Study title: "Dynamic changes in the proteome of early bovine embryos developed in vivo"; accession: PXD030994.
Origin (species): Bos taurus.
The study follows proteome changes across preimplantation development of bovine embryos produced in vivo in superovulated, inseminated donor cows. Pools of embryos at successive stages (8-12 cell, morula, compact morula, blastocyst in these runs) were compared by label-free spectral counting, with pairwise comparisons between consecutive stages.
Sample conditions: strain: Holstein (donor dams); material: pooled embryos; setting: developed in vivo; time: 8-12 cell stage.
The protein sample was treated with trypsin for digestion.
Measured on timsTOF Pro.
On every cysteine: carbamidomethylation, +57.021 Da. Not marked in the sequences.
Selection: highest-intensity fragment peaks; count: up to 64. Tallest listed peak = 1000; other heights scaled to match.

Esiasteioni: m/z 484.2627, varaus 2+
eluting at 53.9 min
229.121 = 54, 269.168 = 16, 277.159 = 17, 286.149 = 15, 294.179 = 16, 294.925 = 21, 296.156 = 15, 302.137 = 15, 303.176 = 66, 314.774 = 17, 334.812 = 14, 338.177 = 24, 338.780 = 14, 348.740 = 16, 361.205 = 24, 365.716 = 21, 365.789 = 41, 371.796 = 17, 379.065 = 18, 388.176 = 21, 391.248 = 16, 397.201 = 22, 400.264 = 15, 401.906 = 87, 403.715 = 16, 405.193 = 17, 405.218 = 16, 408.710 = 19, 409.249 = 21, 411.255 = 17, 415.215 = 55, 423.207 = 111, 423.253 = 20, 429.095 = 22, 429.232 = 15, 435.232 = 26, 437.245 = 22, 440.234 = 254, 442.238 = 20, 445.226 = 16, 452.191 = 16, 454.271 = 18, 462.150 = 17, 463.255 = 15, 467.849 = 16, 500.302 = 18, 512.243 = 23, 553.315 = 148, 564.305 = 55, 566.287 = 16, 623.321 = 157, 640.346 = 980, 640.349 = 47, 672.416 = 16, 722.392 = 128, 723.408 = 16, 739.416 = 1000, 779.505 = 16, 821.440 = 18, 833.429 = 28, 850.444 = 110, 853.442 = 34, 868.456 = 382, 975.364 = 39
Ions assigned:
- 303.176: y_2+ +QR
- 440.234: y_3+ +H
- 553.315: y_4+ +I
- 277.159: y_4++
- 640.349: y_5+ +S
- 739.416: y_6+ +V
- 868.456: y_7+ +E
- 415.215: b_4+
- 286.149: y_2-NH3+
- 423.207: y_3-NH3+
- 623.321: y_5-NH3+
- 722.392: y_6-NH3+
- 361.205: y_6-H2O++
- 850.444: y_7-H2O+
- 397.201: b_4-H2O+
- 338.177: internal SIH
- 429.232: internal EVSI
- 437.245: internal VSIH
What it could be:
#1 VEVSIHQR, 0.99
Modified residues: none
Precursor mass error: -14.3 ppm
Explained intensity: 57%
Bonds covered: 6 of 7
Protein: Zona pellucida sperm-binding protein 4 (ZP4, Q9BH11)
Protein's organism: Bos taurus
Neutral mass: 966.511 Da
Order taken from the database: Q7-R8